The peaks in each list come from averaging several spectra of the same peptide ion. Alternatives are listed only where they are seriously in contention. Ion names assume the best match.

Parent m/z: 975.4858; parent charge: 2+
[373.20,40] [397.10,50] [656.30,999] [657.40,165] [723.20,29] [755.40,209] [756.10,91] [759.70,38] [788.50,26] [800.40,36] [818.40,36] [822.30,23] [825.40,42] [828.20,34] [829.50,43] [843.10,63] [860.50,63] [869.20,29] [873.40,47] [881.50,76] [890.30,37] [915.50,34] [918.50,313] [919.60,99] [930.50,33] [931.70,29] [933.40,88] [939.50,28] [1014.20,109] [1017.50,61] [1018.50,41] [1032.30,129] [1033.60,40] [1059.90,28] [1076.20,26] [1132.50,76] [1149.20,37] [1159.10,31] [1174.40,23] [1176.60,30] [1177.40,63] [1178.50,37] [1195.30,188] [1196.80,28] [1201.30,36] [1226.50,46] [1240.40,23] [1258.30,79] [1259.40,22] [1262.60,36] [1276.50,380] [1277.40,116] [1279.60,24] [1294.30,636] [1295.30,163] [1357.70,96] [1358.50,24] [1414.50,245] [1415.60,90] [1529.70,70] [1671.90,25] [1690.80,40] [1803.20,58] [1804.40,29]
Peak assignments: 373.20: y3, 656.30: y5, 755.40: y6, 918.50: y7, 1017.50: y8, 1132.50: y9, 1357.70: y11, 1414.50: y12, 1529.70: y13, 873.40: y15++, 933.40: b9, 1032.30: b10, 1195.30: b11, 1294.30: b12, 1690.80: b15, 1014.20: b10-H2O, 1177.40: b11-H2O, 1276.50: b12-H2O, 657.40: y5 isotope, 919.60: y7 isotope, 1018.50: y8 isotope, 1295.30: b12 isotope, 1358.50: y11 isotope, 1415.60: y12 isotope
Proposed peptides:
1) GFSEDGPQDVYVPWILK | 99%
Formula: C92H132N20O27
Explained intensity: 73%
Cleavages seen: 11 of 16

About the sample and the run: The origin of the sample is Schizosaccharomyces pombe. Fragmentation method: CID. Fragment masses are of low resolution, good to about 0.5 m/z.